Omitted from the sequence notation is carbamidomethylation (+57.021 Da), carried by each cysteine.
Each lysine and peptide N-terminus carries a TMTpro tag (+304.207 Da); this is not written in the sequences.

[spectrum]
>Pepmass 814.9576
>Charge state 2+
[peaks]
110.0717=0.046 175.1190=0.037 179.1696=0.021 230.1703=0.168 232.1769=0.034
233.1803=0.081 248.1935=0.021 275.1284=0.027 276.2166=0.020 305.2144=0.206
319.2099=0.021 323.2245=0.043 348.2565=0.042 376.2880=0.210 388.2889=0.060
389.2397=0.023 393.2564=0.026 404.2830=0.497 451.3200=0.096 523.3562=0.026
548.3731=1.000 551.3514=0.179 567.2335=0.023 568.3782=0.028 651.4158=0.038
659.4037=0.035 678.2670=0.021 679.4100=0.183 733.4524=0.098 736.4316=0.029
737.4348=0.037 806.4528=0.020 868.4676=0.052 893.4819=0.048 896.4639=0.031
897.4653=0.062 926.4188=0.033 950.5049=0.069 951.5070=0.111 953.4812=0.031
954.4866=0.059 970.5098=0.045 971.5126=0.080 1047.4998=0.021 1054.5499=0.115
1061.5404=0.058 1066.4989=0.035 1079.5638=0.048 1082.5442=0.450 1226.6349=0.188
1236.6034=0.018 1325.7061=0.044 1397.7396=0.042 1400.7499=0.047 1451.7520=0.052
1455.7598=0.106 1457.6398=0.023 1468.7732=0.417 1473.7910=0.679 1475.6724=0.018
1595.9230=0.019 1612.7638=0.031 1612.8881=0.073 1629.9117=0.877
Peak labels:
mz,ion
305.2144,cleaved tag
376.2880,a1
404.2830,b1
451.3200,y1
523.3562,a2
548.3731,y2
551.3514,b2
651.4158,a3
659.4037,y3-NH3
679.4100,b3
733.4524,y4
736.4316,b4
868.4676,a5
893.4819,y5
896.4639,b5
950.5049,y6
953.4812,b6
1061.5404,y7-NH3
What it could be:
#1 VFQGCGQPK	secure, 99%
Precursor error: +0.3 ppm
Observed mass: 1627.901 Da
Stretches of unproven order: none

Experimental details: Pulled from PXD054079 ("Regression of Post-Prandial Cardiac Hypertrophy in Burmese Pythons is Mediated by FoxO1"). Sampled organism(s): Python bivittatus. The proteins underwent trypsin digestion. The instrument in this experiment was Q Exactive HF-X. Fragment m/z values are singly charged equivalents where a charge could be assigned, and as recorded otherwise.